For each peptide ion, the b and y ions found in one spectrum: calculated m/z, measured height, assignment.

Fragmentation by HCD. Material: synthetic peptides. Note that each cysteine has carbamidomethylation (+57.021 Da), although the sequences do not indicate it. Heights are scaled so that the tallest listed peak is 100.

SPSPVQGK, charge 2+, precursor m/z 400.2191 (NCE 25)
	(356.703 : 100) "y7 2+"
	(615.346 : 100) "y6"
	(528.314 : 87) "y5"
	(185.092 : 74) "b2"
	(308.177 : 37) "y6 2+"
	(264.661 : 23) "y5 2+"
	(272.124 : 19) "b3"
	(431.261 : 13) "y4"
	(332.193 : 13) "y3"
	(204.134 : 10) "y2"
	(712.399 : 9) "y7"
	(147.113 : 6) "y1"
	(468.245 : 2) "b5"
	(653.325 : 1) "b7"
	(216.134 : 1) "y4 2+"

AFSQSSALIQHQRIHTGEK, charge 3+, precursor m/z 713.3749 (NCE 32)
	(960.506 : 100) "y17 2+"
	(852.950 : 99) "b15 2+"
	(852.961 : 99) "y15 2+"
	(809.445 : 43) "y14 2+"
	(219.113 : 33) "b2"
	(765.929 : 20) "y13 2+"
	(916.990 : 18) "y16 2+"
	(730.410 : 17) "y12 2+"
	(673.868 : 14) "y11 2+"
	(306.145 : 11) "b3"
	(434.225 : 11) "y4"
	(617.326 : 9) "y10 2+"
	(1105.586 : 7) "y9"
	(571.283 : 7) "y5"
	(1233.645 : 6) "y10"
	(553.297 : 6) "y9 2+"
	(147.113 : 5) "y1"
	(968.527 : 5) "y8"
	(333.177 : 4) "y3"
	(1346.729 : 4) "y11"
	(840.469 : 3) "y7"
	(684.367 : 3) "y6"
	(521.235 : 3) "b5"
	(1530.850 : 2) "y13"

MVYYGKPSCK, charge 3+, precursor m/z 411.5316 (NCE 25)
	(501.739 : 100) "y8 2+"
	(551.273 : 45) "y9 2+"
	(676.345 : 33) "y6"
	(491.228 : 28) "y4"
	(420.208 : 25) "y7 2+"
	(420.210 : 25) "b7 2+"
	(839.408 : 19) "y7"
	(839.412 : 19) "b7"
	(231.116 : 14) "b2"
	(246.118 : 5) "y4 2+"
	(147.113 : 5) "y1"
	(338.676 : 4) "y6 2+"
	(394.175 : 4) "y3"
	(394.180 : 4) "b3"
	(619.323 : 2) "y5"
	(307.143 : 1) "y2"

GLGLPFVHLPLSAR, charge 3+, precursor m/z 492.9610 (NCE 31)
	(568.832 : 100) "y10 2+"
	(543.325 : 45) "y5"
	(793.468 : 33) "y7"
	(228.134 : 32) "b3"
	(653.885 : 25) "y12 2+"
	(656.409 : 21) "y6"
	(171.113 : 19) "b2"
	(446.772 : 9) "y8 2+"
	(397.238 : 8) "y7 2+"
	(892.536 : 7) "y8"
	(520.306 : 6) "y9 2+"
	(175.119 : 4) "y1"
	(625.374 : 3) "y11 2+"
	(272.166 : 3) "y5 2+"
	(1039.605 : 3) "y9"
	(446.272 : 2) "y4"

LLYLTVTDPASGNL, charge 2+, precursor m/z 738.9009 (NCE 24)
	(558.288 : 100) "y6"
	(390.239 : 51) "b3"
	(919.513 : 45) "b8"
	(774.363 : 36) "y8"
	(673.315 : 35) "y7"
	(703.439 : 32) "b6"
	(227.175 : 32) "b2"
	(1087.603 : 31) "b10"
	(604.370 : 27) "b5"
	(974.479 : 23) "y10"
	(503.323 : 23) "b4"
	(246.145 : 19) "y2"
	(873.431 : 17) "y9"
	(390.198 : 15) "y4"
	(804.487 : 14) "b7"
	(303.166 : 13) "y3"
	(132.102 : 12) "y1"
	(1231.657 : 10) "b12"
	(1174.635 : 8) "b11"
	(1345.700 : 6) "b13"
	(1250.626 : 5) "y12"
	(1016.566 : 3) "b9"